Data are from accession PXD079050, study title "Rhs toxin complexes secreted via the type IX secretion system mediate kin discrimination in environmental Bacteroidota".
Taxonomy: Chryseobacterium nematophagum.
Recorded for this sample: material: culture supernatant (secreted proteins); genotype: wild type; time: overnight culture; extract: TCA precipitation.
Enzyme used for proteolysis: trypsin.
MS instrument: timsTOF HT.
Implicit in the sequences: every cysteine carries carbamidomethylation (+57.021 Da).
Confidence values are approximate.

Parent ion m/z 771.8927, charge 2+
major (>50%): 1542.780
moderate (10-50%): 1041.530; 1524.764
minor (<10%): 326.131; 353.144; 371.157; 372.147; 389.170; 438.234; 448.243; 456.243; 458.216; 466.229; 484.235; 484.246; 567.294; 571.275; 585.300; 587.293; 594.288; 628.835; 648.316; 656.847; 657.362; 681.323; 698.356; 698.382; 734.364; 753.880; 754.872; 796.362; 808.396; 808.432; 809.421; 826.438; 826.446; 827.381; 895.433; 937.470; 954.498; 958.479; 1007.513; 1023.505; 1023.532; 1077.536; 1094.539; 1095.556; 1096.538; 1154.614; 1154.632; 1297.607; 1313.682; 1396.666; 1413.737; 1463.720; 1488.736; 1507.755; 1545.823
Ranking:
1) Q[Deamidated]TGTISQQLHSDVK, 0.99
PTMs: deamidation on Q1 | Calculated monoisotopic mass: 1541.7686 Da | Mass error: +1.5 ppm | Matched intensity: 66% | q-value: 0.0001 | Protein match: Lipoprotein (D1632_13195, A0A3M7L8L6) | Location: 308-321 | Observed mass: 1541.771 Da | Residues whose order the peaks leave open: G3-T4, S11-D12
Fragment annotation: 448.243 -> y4; 585.300 -> y5; 698.382 -> y6; 826.438 -> y7; 954.498 -> y8; 1041.530 -> y9; 1154.614 -> y10; 656.847 -> y12²⁺; 1413.737 -> y13; 389.170 -> b4; 958.479 -> b9; 1095.556 -> b10; 1297.607 -> b12; 1396.666 -> b13; 567.294 -> y5-H2O; 808.432 -> y7-H2O; 809.421 -> y7-NH3; 937.470 -> y8-NH3; 1023.532 -> y9-H2O; 698.356 -> y13-H2O²⁺; 371.157 -> b4-H2O; 372.147 -> b4-NH3; 484.235 -> b5-H2O; 571.275 -> b6-H2O; 827.381 -> b8-H2O; 1077.536 -> b10-H2O; 1542.780 -> prec